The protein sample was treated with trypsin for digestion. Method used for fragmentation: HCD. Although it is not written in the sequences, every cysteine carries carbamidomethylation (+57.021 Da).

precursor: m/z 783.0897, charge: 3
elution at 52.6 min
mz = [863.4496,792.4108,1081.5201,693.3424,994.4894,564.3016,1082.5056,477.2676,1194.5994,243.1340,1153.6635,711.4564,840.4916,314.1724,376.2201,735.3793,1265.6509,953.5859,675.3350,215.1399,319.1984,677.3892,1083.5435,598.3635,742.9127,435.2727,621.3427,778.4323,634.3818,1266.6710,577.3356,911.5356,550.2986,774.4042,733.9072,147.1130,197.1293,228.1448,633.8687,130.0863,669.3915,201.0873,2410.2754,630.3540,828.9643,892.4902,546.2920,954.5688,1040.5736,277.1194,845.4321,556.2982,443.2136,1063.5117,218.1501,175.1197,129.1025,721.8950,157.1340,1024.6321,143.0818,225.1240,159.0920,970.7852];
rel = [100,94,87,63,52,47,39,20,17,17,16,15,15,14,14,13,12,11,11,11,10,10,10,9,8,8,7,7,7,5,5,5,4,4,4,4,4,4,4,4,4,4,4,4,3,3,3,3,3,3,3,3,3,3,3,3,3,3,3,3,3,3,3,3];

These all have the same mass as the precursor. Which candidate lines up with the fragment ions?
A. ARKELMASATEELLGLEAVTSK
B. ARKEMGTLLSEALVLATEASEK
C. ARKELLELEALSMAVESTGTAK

Choice C (ARKELLELEALSMAVESTGTAK). Ion matches (b and y): 4 for A, 3 for B and 25 for C.

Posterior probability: 99%
Fragment annotation: 863.4496 y9, 792.4108 y8, 1081.5201 y11, 693.3424 y7, 994.4894 y10, 564.3016 y6, 477.2676 y5, 1194.5994 y12, 243.1340 internal EL, 1153.6635 b10, 711.4564 b6, 840.4916 b7, 314.1724 internal LEA, 376.2201 y4, 1265.6509 y13, 953.5859 b8, 675.3350 y7-H2O, 215.1399 internal EL-CO, 319.1984 y3, 677.3892 b12++, 598.3635 b5, 742.9127 b13++, 778.4323 b14++, 577.3356 b10++, 774.4042 y8-H2O, 733.9072 b13-H2O++, 147.1130 y1, 228.1448 b2, 633.8687 b11++, 130.0863 y1-NH3, 201.0873 internal EA, 892.4902 b16++, 546.2920 y6-H2O, 845.4321 y9-H2O, 443.2136 internal ELEA, 1063.5117 y11-H2O, 218.1501 y2, 129.1025 y1-H2O, 225.1240 internal EL-H2O